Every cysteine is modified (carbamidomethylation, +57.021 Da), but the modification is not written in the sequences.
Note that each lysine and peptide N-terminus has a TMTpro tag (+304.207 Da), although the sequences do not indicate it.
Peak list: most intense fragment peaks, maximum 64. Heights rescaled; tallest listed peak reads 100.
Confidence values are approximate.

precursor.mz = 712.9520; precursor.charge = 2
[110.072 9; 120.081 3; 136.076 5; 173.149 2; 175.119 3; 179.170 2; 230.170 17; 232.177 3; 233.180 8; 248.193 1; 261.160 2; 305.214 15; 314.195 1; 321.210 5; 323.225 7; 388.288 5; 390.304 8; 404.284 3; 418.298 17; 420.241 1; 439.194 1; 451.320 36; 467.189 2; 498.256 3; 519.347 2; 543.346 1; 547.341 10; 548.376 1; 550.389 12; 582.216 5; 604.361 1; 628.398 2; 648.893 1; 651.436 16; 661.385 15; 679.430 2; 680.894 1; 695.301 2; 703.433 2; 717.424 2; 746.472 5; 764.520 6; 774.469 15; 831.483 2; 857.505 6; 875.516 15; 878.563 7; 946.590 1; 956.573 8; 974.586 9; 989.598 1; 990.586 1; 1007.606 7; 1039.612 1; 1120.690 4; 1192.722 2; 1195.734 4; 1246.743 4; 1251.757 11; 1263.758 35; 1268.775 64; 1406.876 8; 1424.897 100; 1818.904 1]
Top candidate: LENLTVK - 99%
PTMs: only the fixed ones
Formula: C52[13C]14H115N11[15N]4O18
Calculated mass: 1423.8896 Da
Precursor mass error: -0.1 ppm
Bonds covered: 6 of 6
Source protein: Pyridoxal phosphate homeostasis protein (PLPBP, A0A9F2PN33)
Organism: Python bivittatus
Observed mass: 1423.889 Da
Stretches of unproven order: none
Peak labels:
[110.072 9 = unknown; 120.081 3 = unknown; 136.076 5 = unknown; 173.149 2 = unknown; 175.119 3 = unknown; 179.170 2 = unknown; 230.170 17 = unknown; 232.177 3 = unknown; 233.180 8 = unknown; 248.193 1 = unknown; 261.160 2 = unknown; 305.214 15 = cleaved tag; 314.195 1 = unknown; 321.210 5 = unknown; 323.225 7 = unknown; 388.288 5 = unknown; 390.304 8 = a1; 404.284 3 = unknown; 418.298 17 = b1; 420.241 1 = unknown; 439.194 1 = unknown; 451.320 36 = y1; 467.189 2 = unknown; 498.256 3 = unknown; 519.347 2 = a2; 543.346 1 = unknown; 547.341 10 = b2; 548.376 1 = unknown; 550.389 12 = y2; 582.216 5 = unknown; 604.361 1 = unknown; 628.398 2 = unknown; 648.893 1 = unknown; 651.436 16 = y3; 661.385 15 = b3; 679.430 2 = unknown; 680.894 1 = unknown; 695.301 2 = unknown; 703.433 2 = unknown; 717.424 2 = unknown; 746.472 5 = a4; 764.520 6 = y4; 774.469 15 = b4; 831.483 2 = unknown; 857.505 6 = b5-H2O; 875.516 15 = b5; 878.563 7 = y5; 946.590 1 = a6; 956.573 8 = b6-H2O; 974.586 9 = b6; 989.598 1 = y6-H2O; 990.586 1 = y6-NH3; 1007.606 7 = y6; 1039.612 1 = unknown; 1120.690 4 = unknown; 1192.722 2 = unknown; 1195.734 4 = unknown; 1246.743 4 = unknown; 1251.757 11 = unknown; 1263.758 35 = unknown; 1268.775 64 = unknown; 1406.876 8 = unknown; 1424.897 100 = precursor; 1818.904 1 = unknown]

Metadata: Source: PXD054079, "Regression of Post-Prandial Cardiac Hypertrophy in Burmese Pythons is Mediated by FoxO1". The sample analysed here came from Python bivittatus. Sample details: material: heart ventricle tissue; mixed: pooled feeding timepoints (TMT multiplex). The peptides come from proteins digested with trypsin. Source instrument: Q Exactive HF-X. Peaks come from MaxQuant's processed lists, in which most multiply charged fragments are given as 1+.